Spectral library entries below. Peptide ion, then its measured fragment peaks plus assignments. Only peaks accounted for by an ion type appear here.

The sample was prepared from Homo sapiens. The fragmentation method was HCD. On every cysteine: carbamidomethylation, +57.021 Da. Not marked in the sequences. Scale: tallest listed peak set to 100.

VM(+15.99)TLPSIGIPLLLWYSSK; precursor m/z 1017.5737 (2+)
129.102   18 [y1-H2O+]
136.075   12 [Imm-Y]
147.112   3 [y1+]
159.091   4 [Imm-W]
173.127   12 [SI-CO internal]
183.111   5 [b2-CH4SO+]
183.148   5 [LP-CO internal]
185.091   6 [PS internal]
187.144   3 [TL-CO internal]
197.127   4 [TL-H2O internal]
201.122   4 [SI internal]
211.142   10 [LP internal]
215.137   5 [TL internal]
231.078   10 [M(+15.99)T-H2O internal]
234.143   4 [y2+]
247.109   80 [b2+]
249.089   8 [M(+15.99)T internal]
280.164   5 [LPS-H2O internal]
284.158   13 [b3-CH4SO+]
298.174   8 [LPS internal]
321.175   5 [y3+]
324.226   14 [IPL internal]
330.146   99 [b3-H2O+]
344.161   4 [M(+15.99)TL-H2O internal]
348.156   100 [b3+]
355.196   16 [PSIG internal]
362.171   3 [M(+15.99)TL internal]
433.246   16 [a4+]
437.310   15 [IPLL internal]
443.229   24 [b4-H2O+]
461.240   12 [b4+]
468.281   19 [PSIGI internal]
484.236   15 [y4+]
623.389   5 [PLLLW internal]
670.316   28 [y5+]
783.397   17 [y6+]
786.451   5 [PLLLWY internal]
896.479   9 [y7+]
1106.617   70 [y9+]
1276.721   26 [y11+]
1389.795   4 [y12+]
1555.874   4 [y14-H2O+]
1573.889   74 [y14+]
Estimated probability: 0.99

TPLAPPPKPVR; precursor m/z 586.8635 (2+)
171.114   7 [a2+]
175.120   3 [y1+]
183.150   6 [PL-CO internal]
195.114   1 [PP internal]
199.108   6 [b2+]
211.145   9 [PL internal]
226.156   1 [PK internal]
282.183   8 [PLA internal]
294.183   11 [b3-H2O+]
298.699   3 [y5++]
312.193   24 [b3+]
323.209   3 [PPK internal]
347.226   12 [y6++]
354.215   1 [y3-NH3+]
355.238   5 [a4+]
365.220   7 [b4-H2O+]
371.242   2 [y3+]
383.231   17 [b4+]
395.752   19 [y7++]
420.263   1 [PPPK internal]
431.273   3 [y8++]
536.343   1 [y10++]
596.391   15 [y5+]
616.388   1 [PPPKPV internal]
676.422   1 [y6-NH3+]
693.444   15 [y6+]
773.470   4 [y7-NH3+]
790.497   100 [y7+]
861.533   14 [y8+]
974.617   9 [y9+]
Estimated probability: 0.99